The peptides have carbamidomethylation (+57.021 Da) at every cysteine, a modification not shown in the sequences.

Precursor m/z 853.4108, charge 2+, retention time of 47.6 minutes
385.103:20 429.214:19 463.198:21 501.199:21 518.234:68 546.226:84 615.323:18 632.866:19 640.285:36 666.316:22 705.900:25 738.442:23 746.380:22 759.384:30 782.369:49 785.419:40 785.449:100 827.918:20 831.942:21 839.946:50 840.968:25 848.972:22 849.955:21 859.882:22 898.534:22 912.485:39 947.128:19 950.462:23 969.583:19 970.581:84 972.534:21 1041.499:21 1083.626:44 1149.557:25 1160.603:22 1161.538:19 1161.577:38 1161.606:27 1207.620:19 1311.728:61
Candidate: MGDELPLDAVSVMSGGK, 0.90
Formula: C71H120N18O26S2; Calculated mass: 1704.8063 Da; Mass error: +0.5 ppm; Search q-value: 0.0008; Protein's organism: Caulobacter vibrioides; Measured neutral mass: 1704.807 Da; Stretches of unproven order: M1-G2, D3-L5, P6-L7, D8-V10, S11-K17
Annotation:
a5 518.234
b5 546.226
y15^2 759.384
y10 950.462
b10 1041.499
y12 1160.603
y12 13C 1161.606

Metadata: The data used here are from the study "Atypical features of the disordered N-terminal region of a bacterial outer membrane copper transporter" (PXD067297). The sample was prepared from Caulobacter vibrioides NA1000. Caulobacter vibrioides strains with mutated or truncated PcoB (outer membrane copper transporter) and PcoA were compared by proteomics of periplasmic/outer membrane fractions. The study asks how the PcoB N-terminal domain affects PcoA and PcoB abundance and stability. Sample conditions: strain: NA1000; medium: PYE. Cleavage enzyme: trypsin. Run on timsTOF Pro.